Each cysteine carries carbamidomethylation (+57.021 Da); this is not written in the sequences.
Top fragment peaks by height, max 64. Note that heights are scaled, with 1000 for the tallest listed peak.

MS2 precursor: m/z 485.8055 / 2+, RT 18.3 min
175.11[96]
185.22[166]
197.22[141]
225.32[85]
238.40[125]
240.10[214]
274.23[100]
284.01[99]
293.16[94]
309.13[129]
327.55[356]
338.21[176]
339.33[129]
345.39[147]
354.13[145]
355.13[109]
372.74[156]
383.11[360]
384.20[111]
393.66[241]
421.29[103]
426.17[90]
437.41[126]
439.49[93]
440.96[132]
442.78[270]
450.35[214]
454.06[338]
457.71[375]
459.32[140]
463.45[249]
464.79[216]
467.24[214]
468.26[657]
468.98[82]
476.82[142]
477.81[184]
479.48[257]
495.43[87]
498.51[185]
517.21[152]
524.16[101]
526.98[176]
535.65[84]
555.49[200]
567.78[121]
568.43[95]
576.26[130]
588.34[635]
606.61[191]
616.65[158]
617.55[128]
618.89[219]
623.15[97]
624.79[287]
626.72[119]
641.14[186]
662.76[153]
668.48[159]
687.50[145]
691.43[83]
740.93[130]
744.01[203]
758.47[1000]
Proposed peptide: VIAVATAAVR (99%)
Monoisotopic mass: 969.5971 Da
Precursor error: -0.7 ppm
Explained intensity: 30%
Bonds covered: 8 of 9
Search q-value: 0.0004
Marked peaks: y8 (758.47), y6 (588.34), b4 (383.11), b5 (454.06), b6 (555.49), a2 (185.22), y5 (517.21), y3 (345.39), y7 (687.50), prec-H2O^2 (476.82), b4 isotope (384.20), y2 (274.23), b3 (284.01), y1 (175.11)

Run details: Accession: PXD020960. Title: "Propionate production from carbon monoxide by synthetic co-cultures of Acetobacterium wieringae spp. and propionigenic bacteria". Organisms in this study: Acetobacterium wieringae and Anaerotignum neopropionicum DSM 3847. The sample: strain: Acetobacterium wieringae strain JM + Anaerotignum neopropionicum DSM 3847; material: cell pellet; treatment: carbon monoxide with 20 mM acetate; medium: basal medium with 1 mM formate, 0.1 g/L yeast extract, 20 mM acetate, CO/N2/CO2 (50:30:20) headspace; time: day 4; extract: SDS lysate, in-gel trypsin digest; fraction: gel slice 2. Digested with trypsin. Spectra were acquired by CID fragmentation; the instrument was LTQ Orbitrap. Fragment masses are of low resolution, good to about 0.5 m/z.